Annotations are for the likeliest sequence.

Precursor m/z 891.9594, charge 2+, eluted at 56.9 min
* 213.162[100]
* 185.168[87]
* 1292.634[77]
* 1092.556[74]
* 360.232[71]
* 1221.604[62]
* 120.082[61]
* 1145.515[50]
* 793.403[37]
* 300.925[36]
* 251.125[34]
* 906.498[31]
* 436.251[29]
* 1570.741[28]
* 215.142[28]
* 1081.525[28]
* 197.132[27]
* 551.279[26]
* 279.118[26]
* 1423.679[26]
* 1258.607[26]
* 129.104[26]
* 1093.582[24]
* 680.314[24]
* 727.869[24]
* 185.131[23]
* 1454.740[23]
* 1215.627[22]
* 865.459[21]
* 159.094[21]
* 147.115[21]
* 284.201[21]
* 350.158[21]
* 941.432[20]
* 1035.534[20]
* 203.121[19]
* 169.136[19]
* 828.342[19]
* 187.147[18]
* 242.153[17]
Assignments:
m/z 147.12: y1 +K
m/z 551.28: y5
m/z 680.31: y6 +E
m/z 793.40: y7 +L
m/z 1035.53: y9 +EI
m/z 1092.56: y10 +G
m/z 1221.60: y11 +E
m/z 1292.63: y12 +A
m/z 1423.68: y13 +M
m/z 1570.74: y14 +F
m/z 213.16: b2 +VI
m/z 360.23: b3 +F
m/z 129.10: y1-H2O
m/z 185.17: a2
m/z 251.13: FM-CO internal
m/z 279.12: FM internal
m/z 350.16: FMA internal
m/z 120.08: immonium F
Candidate: VIFMAEGEILEDSTTK [near certain]
Modifications: none | Monoisotopic mass: 1781.8757 Da | Precursor mass error: +16.0 ppm | Explained intensity: 60% | Cleavages seen: 10 of 15 | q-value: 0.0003 | Stretches of unproven order: V1-I2, E8-I9, D12-T15

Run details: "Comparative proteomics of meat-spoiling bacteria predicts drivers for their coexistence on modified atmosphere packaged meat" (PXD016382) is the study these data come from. Recorded for this sample: material: bacterial cells; medium: meat simulation medium; time: exponential growth phase. enzyme=trypsin. Data were collected with HCD fragmentation on Q Exactive HF-X.